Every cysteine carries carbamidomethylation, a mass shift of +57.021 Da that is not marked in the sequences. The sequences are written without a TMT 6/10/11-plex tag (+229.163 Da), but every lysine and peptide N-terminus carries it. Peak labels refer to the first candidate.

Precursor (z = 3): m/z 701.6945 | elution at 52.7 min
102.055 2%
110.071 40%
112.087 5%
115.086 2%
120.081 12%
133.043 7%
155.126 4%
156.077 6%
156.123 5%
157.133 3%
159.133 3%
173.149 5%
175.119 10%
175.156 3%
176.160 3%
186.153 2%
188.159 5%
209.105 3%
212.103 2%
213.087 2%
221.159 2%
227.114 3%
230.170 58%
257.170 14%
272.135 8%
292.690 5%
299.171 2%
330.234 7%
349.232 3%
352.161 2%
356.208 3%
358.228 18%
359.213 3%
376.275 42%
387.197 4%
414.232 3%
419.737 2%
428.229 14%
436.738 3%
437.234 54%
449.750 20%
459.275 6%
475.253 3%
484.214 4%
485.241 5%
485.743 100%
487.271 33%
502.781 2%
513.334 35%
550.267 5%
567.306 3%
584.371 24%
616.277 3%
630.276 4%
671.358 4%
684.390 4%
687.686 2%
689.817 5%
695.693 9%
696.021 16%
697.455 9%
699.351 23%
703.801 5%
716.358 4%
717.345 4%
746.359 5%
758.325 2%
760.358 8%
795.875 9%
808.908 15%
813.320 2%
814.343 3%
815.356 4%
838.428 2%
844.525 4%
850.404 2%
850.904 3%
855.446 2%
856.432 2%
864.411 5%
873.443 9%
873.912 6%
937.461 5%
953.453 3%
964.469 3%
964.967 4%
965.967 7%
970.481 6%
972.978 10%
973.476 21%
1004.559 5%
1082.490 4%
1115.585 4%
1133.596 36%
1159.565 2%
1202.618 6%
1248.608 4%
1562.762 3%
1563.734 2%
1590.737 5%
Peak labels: 376.275 is y1+, 513.334 is y2+, 257.170 is y2++, 584.371 is y3+, 292.690 is y3++, 697.455 is y4+, 349.232 is y4++, 844.525 is y5+, 1004.559 is y6+, 502.781 is y6++, 1133.596 is y7+, 567.306 is y7++, 808.908 is y11++, 358.228 is b1+, 487.271 is b2+, 699.351 is b4+, 855.446 is b5+, 428.229 is b5++, 970.481 is b6+, 485.743 is b6++, 550.267 is b7++, 630.276 is b8++, 760.358 is b10++, 1590.737 is b11+, 795.875 is b11++, 864.411 is b12++, 1115.585 is y7-H2O+, 838.428 is b5-NH3+, 953.453 is b6-NH3+, 1082.490 is b7-NH3+, 330.234 is a1+, 459.275 is a2+, 671.358 is a4+, 695.693 is p-H2O+++, 696.021 is p-NH3+++, 209.105 is AH internal, 213.087 is PD internal, 272.135 is DR internal, 484.214 is PDRN[Deamidated] internal, 102.055 is imm. E, 110.071 is imm. H, 112.087 is imm. R-NH3, 120.081 is imm. F, 133.043 is imm. C(cam), 230.170 is cleaved tag
What it could be:
1. QEPDRN[Deamidated]ECFLAHK	99%
Modifications: deamidation on N6
Molecular formula: C85[13C]8H145N23[15N]2O28S
Theoretical neutral mass: 2102.0621 Da
Share of listed intensity explained: 68%
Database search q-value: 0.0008
Protein match: Albumin (ALB, P49822)
Organism: Canis lupus
Residues the ladder does not order: P3-D4

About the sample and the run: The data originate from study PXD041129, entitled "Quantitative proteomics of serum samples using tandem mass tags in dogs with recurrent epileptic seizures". This sample is of Canis lupus origin. Serum proteomes of dogs were compared across four groups: healthy controls, idiopathic epilepsy with antiepileptic medication, idiopathic epilepsy without medication, and structural epilepsy. Samples were labeled with TMT six-plex and pooled with an internal standard. Conditions of this sample: material: serum. Proteins were proteolysed with trypsin. Which instrument? Q Exactive.